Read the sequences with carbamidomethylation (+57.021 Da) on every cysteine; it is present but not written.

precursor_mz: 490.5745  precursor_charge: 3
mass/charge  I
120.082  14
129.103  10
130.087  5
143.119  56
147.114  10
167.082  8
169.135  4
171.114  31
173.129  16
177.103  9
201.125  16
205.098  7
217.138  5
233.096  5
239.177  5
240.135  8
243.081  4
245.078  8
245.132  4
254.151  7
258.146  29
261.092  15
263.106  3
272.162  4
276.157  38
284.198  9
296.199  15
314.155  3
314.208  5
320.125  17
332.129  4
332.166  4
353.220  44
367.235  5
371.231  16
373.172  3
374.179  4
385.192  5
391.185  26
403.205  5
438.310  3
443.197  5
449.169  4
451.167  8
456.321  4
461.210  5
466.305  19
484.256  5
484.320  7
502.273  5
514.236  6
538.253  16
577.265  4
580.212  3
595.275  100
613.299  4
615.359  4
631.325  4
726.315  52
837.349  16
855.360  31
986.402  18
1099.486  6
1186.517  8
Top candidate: AVISLMEMGFDEK
Posterior probability: 99%
Molecular formula: C64H104N14O21S2; Share of listed intensity explained: 89%; Cleavages seen: 11 of 12; Observed mass: 1468.702 Da; Stretches of unproven order: A1-V2
Peak assignments: 147.114 = y1+ | 276.157 = y2+ | 391.185 = y3+ | 538.253 = y4+ | 595.275 = y5+ | 726.315 = y6+ | 855.360 = y7+ | 986.402 = y8+ | 1099.486 = y9+ | 1186.517 = y10+ | 171.114 = b2+ | 284.198 = b3+ | 371.231 = b4+ | 484.320 = b5+ | 615.359 = b6+ | 129.103 = y1-H2O+ | 130.087 = y1-NH3+ | 258.146 = y2-H2O+ | 373.172 = y3-H2O+ | 577.265 = y5-H2O+ | 837.349 = y7-H2O+ | 353.220 = b4-H2O+ | 466.305 = b5-H2O+ | 143.119 = a2+ | 456.321 = a5+ | 173.129 = int IS-CO | 177.103 = int GF-CO | 201.125 = int IS | 205.098 = int GF | 217.138 = int LM-CO | 233.096 = int ME-CO | 243.081 = int ME-H2O | 245.078 = int DE | 245.132 = int LM | 261.092 = int ME | 263.106 = int FD | 296.199 = int ISL-H2O | 314.155 = int SLM-H2O | 314.208 = int ISL | 320.125 = int GFD | 332.166 = int SLM | 374.179 = int LME | 449.169 = int GFDE | 451.167 = int MGFD | 461.210 = int SLME | 120.082 = immonium F

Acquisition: Derived from Homo sapiens. Proteolytic enzyme: trypsin. How were the ions fragmented? By HCD.